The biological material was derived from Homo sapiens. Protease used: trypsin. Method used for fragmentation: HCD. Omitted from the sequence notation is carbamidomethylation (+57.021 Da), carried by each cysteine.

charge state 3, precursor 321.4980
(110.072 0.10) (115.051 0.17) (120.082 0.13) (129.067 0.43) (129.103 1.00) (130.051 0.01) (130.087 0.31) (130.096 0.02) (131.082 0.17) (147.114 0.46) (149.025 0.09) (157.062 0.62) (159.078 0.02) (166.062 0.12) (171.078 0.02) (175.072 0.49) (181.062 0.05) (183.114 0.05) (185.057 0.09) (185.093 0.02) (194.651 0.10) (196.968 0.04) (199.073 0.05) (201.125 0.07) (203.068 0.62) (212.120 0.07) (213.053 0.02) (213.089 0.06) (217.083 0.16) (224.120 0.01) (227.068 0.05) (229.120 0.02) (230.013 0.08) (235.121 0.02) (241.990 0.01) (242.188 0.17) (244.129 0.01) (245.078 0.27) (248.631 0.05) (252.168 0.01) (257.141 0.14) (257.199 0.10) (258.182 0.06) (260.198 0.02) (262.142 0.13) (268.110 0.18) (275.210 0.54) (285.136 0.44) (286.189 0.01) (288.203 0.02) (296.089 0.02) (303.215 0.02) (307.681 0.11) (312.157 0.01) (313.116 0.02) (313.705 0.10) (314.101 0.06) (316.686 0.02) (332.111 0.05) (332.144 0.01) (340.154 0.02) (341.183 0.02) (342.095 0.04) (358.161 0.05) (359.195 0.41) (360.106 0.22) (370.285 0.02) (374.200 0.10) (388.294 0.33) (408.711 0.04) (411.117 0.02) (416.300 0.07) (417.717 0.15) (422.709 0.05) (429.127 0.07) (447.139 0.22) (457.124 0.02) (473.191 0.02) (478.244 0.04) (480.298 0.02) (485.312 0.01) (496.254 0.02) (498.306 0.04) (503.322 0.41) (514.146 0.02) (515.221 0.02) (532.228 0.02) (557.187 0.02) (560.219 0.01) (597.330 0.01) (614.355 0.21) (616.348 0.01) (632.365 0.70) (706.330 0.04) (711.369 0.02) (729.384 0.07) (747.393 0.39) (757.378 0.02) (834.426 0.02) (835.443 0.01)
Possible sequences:
1. GASDEDIKK	70%
2. GASDEDLKK	30%
Peak assignments, assuming the first: b2 (129.067), y1-H2O (129.103), y1-NH3 (130.087), y1 (147.114), y3++ (194.651), y4++ (252.168), y2-H2O (257.199), y2-NH3 (258.182), y2 (275.210), y5-H2O++ (307.681), b4-H2O (313.116), int. SDE-H2O (314.101), y5++ (316.686), int. SDE (332.111), int. EDI-H2O (340.154), int. DED-H2O (342.095), int. EDI (358.161), int. DED (360.106), y3-H2O (370.285), y6++ (374.200), y3 (388.294), y7-H2O++ (408.711), y7++ (417.717), int. SDED (447.139), int. DEDI (473.191), y4-H2O (485.312), y4 (503.322), b6-H2O (557.187), y5-H2O (614.355), y5 (632.365), y6-H2O (729.384), y6 (747.393), y7 (834.426)